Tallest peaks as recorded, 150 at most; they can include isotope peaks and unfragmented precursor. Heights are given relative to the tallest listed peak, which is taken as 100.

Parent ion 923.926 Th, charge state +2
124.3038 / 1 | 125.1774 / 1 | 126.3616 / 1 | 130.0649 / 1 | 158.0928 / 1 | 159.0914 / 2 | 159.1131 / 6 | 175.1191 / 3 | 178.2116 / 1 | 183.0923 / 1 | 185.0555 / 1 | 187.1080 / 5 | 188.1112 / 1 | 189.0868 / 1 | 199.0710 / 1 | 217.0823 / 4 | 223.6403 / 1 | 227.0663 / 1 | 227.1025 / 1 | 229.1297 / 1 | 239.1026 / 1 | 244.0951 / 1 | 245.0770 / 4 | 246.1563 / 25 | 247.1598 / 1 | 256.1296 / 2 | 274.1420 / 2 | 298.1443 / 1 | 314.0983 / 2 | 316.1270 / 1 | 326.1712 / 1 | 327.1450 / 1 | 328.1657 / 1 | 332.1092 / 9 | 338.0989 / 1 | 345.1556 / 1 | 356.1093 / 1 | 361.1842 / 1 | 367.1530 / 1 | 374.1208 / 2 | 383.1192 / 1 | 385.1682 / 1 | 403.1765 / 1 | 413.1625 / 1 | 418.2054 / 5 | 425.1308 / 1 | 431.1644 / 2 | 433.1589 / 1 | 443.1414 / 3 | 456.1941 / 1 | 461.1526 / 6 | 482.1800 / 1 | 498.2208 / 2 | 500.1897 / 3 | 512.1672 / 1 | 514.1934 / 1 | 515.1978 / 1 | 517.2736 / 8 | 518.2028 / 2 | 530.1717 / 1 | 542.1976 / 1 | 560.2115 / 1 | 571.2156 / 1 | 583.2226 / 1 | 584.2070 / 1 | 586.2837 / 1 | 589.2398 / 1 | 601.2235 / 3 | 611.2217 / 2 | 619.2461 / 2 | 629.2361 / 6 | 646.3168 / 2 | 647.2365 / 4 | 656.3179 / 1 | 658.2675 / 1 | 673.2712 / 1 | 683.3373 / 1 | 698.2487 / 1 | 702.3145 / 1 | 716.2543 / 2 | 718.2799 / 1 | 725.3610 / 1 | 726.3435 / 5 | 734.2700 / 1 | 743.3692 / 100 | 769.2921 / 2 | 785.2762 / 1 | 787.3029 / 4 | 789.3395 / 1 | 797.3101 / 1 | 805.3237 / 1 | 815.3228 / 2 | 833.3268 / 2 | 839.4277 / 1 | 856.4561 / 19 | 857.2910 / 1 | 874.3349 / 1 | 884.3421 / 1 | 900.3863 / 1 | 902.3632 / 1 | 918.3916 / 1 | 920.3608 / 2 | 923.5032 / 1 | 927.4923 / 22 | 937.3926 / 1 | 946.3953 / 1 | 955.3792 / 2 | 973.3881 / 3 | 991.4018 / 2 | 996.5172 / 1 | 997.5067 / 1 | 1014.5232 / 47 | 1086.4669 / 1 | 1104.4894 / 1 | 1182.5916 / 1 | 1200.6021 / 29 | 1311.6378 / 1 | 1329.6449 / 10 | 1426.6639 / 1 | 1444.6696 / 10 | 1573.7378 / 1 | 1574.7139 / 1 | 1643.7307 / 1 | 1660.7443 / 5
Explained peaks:
- 175.1191: y1
- 246.1563: y2
- 361.1842: y3
- 418.2054: y4
- 517.2736: y5
- 646.3168: y6
- 743.3692: y7
- 856.4561: y8
- 927.4923: y9
- 1014.5232: y10
- 1200.6021: y11
- 1329.6449: y12
- 1444.6696: y13
- 1660.7443: y15
- 187.1080: b2
- 274.1420: b3
- 833.3268: b7
- 920.3608: b8
- 991.4018: b9
- 1104.4894: b10
- 158.0928: y1-17
- 229.1297: y2-17
- 725.3610: y7-18
- 726.3435: y7-17
- 839.4277: y8-17
- 996.5172: y10-18
- 1182.5916: y11-18
- 1311.6378: y12-18
- 656.3179: y12-18(2+)
- 1426.6639: y13-18
- 1643.7307: y15-17
- 256.1296: b3-18
- 385.1682: b4-18
- 629.2361: b6-18
- 815.3228: b7-18
- 973.3881: b9-18
- 1086.4669: b10-18
- 159.1131: a2
- 189.0868: internal SE-28
- 199.0710: internal SE-18
- 217.0823: internal SE
- 227.0663: internal ED-18
- 227.1025: internal PE
- 244.0951: internal GDA
- 245.0770: internal ED
- 314.0983: internal SED-18
- 316.1270: internal EW
- 326.1712: internal PEV
- 327.1450: internal WSA-18
- 332.1092: internal SED
- 345.1556: internal WSA
- 356.1093: internal EDE-18
- 374.1208: internal EDE
- 461.1526: internal SEDE
- 498.2208: internal PEVGD
- 159.0914: imm. W
- 188.1112: b2 isotope
- 247.1598: y2 isotope
Matches:
* SVSEDEWSAIPEVGDAR [almost certain, 99%]
Modified residues: none | Precursor neutral mass: 1845.837 Da | Order not fixed by the main ion series: S1-V2

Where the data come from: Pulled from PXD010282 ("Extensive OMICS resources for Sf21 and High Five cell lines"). Organisms in this study: Spodoptera frugiperda and Trichoplusia ni. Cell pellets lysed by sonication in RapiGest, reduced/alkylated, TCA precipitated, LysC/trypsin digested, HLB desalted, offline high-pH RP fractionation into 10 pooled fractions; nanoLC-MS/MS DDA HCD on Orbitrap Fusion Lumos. Sample conditions: strain: High Five; material: cells; extract: tryptic peptides, high pH reversed-phase prefractionated; method: MaxQuant Andromeda peak list, HCD FTMS. Proteins were proteolysed with trypsin. Fragment peaks have been charge-reduced to 1+ wherever their charge could be determined.